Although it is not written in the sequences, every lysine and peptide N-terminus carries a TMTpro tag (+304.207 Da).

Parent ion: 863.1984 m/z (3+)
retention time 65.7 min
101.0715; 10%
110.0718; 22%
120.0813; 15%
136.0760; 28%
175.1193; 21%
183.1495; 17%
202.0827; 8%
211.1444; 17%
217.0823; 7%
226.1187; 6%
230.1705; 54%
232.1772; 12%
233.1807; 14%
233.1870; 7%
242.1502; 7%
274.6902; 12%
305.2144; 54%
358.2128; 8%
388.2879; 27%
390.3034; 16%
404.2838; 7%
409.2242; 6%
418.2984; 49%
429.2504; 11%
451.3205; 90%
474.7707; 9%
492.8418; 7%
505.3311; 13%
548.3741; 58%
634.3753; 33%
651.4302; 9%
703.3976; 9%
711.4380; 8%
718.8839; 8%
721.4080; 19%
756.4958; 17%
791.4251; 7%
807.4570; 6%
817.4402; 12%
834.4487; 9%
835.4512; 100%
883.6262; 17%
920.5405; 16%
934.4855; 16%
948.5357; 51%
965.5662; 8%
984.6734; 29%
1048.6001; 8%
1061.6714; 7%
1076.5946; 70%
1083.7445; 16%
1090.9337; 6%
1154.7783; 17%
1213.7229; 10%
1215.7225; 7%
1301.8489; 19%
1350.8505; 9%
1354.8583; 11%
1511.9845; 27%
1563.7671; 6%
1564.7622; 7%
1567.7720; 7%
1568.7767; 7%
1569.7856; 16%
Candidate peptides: {"LSESNIQPIFAVTKK": "99%"}
Modifications: only the fixed ones
Molecular formula: C100[13C]21H202N22[15N]6O32
Calculated mass: 2586.5567 Da
Intensity explained: 66%
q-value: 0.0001
Protein: Integrin beta-2 (Itgb2, P11835)
Location: 312-326
Protein's organism: Mus musculus
Precursor neutral mass: 2586.573 Da
What each peak is: 835.4512 is b5, 451.3205 is y1, 1076.5946 is b7, 305.2144 is tag ion, 948.5357 is b6, 418.2984 is b1, 634.3753 is b3, 984.6734 is y3, 1511.9845 is y8, 721.4080 is b4, 1301.8489 is y6, 211.1444 is PI internal, 756.4958 is y8++, 183.1495 is PI-CO internal, 1154.7783 is y5, 883.6262 is y2, 390.3034 is a1, 1083.7445 is y4, 920.5405 is a6, 120.0813 is imm. F, 505.3311 is b2, 817.4402 is b5-H2O, 429.2504 is PIFA internal, 101.0715 is imm. Q, 703.3976 is b4-H2O, 651.4302 is y6++, 358.2128 is PIF internal, 1048.6001 is a7, 202.0827 is SN internal, 217.0823 is SE internal, 492.8418 is y3++, 242.1502 is IQ internal, 807.4570 is a5, 226.1187 is QP internal

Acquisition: The sample derives from Mus musculus. Sample details: run type: fraction series; material: liver; fraction: 15. Digestion enzyme: trypsin. Data were collected with HCD fragmentation on Orbitrap Exploris 480.